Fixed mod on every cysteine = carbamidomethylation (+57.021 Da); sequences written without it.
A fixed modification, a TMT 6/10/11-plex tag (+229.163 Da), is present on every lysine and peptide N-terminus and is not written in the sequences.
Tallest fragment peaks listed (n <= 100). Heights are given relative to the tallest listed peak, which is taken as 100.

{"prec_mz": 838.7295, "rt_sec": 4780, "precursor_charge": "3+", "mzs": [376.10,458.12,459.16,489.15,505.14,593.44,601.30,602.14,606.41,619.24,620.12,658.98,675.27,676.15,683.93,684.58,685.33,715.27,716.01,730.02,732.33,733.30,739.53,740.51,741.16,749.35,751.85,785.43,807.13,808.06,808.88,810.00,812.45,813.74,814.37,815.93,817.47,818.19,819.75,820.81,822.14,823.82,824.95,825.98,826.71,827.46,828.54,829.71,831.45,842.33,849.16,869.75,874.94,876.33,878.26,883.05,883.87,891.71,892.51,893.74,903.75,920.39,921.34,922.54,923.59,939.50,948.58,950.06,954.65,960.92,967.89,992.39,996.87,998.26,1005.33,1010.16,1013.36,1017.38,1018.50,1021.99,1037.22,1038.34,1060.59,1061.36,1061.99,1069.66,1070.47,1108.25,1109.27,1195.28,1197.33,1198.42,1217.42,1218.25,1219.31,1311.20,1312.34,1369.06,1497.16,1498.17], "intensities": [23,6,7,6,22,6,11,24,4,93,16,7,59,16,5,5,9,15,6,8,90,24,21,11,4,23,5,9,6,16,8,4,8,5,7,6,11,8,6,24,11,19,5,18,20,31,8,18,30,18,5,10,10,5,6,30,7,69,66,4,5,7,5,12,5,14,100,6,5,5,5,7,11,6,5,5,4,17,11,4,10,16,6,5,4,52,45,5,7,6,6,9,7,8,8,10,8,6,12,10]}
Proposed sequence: MQSVCSDCNGEGEVINEK, 0.99
Mods: only the fixed ones
Molecular formula: C95[13C]8H170N26[15N]2O38S3
Error: +2.6 ppm
Intensity explained: 54%
Backbone bonds with an ion: 10 of 17
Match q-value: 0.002
Termini: one end was not made by the enzyme
Assigned peaks:
mz,ion
376.10,y1
489.15,b2
505.14,y2
601.30,y3-H2O
602.14,y9++ or y3-NH3
619.24,y3
620.12,y3 isotope
675.27,b4
676.15,b4 isotope
715.27,y4-NH3
732.33,y4
733.30,y4 isotope
739.53,y11++
749.35,b11++
814.37,y5-NH3
831.45,y5
842.33,b13++
883.05,b14-H2O++
891.71,b14++
920.39,y14++
939.50,b15-H2O++
948.58,b15++
1013.36,y16++
1017.38,y7
1018.50,y7 isotope
1037.22,b7
1069.66,b17++
1197.33,b8

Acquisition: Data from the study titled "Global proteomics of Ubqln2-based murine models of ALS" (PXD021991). Organisms in this study: Homo sapiens and Mus musculus. Recorded for this sample: material: hippocampus; tmt channels: Ubqln2 knockout and wild type littermates mixed; method: TMT10-plex SPS-MS3, Orbitrap Fusion; fraction: 9. Enzyme used for proteolysis: trypsin. Acquired with CID fragmentation. The fragment scans are low resolution (about ±0.5 m/z).